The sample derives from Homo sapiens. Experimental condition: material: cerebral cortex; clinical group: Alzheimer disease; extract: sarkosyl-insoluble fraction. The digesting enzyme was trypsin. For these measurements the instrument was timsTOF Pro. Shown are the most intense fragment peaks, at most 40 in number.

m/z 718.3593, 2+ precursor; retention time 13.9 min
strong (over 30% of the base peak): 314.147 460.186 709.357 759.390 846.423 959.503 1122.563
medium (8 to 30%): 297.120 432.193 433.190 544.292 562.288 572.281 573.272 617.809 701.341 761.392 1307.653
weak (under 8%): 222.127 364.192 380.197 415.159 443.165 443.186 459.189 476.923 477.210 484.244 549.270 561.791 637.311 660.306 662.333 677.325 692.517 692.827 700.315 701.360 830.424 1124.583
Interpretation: QGQYLSPEEKEK (99%)
Mods: none
Precursor mass error: +3.5 ppm
Cleavages seen: 6 of 11
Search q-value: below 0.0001
Protein match: Dystonin (DST, Q03001)
Position in protein: 3881-3892
Protein's organism: Homo sapiens
Peaks accounted for: 297.120 (b3-NH3); 314.147 (b3); 380.197 (y6++); 460.186 (b4-NH3); 477.210 (b4); 484.244 (int PEEK); 561.791 (y9++); 572.281 (b5-H2O); 573.272 (b5-NH3); 660.306 (b6-NH3); 662.333 (y5); 677.325 (b6); 709.357 (prec-H2O++); 759.390 (y6); 846.423 (y7); 959.503 (y8); 1122.563 (y9); 1307.653 (y11)